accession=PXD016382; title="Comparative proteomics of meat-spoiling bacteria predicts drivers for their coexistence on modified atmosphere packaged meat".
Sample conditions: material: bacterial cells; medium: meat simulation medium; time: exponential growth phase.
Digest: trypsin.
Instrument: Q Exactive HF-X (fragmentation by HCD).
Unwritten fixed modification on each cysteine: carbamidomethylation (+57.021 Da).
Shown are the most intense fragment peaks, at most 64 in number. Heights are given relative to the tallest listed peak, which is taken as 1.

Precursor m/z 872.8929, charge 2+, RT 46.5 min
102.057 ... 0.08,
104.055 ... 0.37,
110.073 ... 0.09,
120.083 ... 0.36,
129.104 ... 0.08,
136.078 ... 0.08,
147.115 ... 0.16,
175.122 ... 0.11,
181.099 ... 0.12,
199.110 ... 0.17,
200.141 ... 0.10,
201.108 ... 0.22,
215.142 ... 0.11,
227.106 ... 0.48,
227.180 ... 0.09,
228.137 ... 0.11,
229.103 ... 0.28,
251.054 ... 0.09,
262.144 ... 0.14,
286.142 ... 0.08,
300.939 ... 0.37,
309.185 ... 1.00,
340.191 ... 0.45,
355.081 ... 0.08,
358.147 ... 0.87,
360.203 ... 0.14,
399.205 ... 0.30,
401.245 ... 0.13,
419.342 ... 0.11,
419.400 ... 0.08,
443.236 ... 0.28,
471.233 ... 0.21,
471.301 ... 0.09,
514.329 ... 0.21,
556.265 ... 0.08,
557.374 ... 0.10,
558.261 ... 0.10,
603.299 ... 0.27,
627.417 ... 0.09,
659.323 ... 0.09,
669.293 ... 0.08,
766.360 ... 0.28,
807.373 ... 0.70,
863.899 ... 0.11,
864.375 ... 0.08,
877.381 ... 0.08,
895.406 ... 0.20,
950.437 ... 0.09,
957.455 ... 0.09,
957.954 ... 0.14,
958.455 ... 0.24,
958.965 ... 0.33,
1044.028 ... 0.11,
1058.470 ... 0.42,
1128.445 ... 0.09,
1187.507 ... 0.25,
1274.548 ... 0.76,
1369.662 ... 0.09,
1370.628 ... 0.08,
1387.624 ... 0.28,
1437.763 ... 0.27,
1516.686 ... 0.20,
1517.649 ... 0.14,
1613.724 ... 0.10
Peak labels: 147.115 -> y1, 262.144 -> y2, 399.205 -> y3, 603.299 -> y5, 766.360 -> y6, 895.406 -> y7, 1058.470 -> y8, 1187.507 -> y9, 1274.548 -> y10, 1387.624 -> y11, 1516.686 -> y12, 1613.724 -> y13, 807.373 -> y13++, 229.103 -> b2, 358.147 -> b3, 471.233 -> b4, 558.261 -> b5, 129.104 -> y1-H2O, 877.381 -> y7-H2O, 1370.628 -> y11-NH3, 669.293 -> b6-H2O, 201.108 -> a2, 443.236 -> a4, 863.899 -> prec-H2O++, 864.375 -> prec-NH3++, 199.110 -> int PE-CO, 227.106 -> int PE, 340.191 -> int PEL, 556.265 -> int PELSE, 102.057 -> imm(E), 104.055 -> imm(M), 110.073 -> imm(H), 120.083 -> imm(F), 136.078 -> imm(Y)
Candidates, best first: {"MPELSEYEYGFHDK": "high"}
Formula: C79H109N17O26S; Calculated mass: 1743.7450 Da; Precursor error: +15.0 ppm; Intensity explained: 64%; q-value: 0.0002; Protein match: Fe-S cluster assembly protein SufB (sufB, A0A1D2KL64); Location: 5-18; Protein's organism: Brochothrix thermosphacta; Neutral mass: 1743.771 Da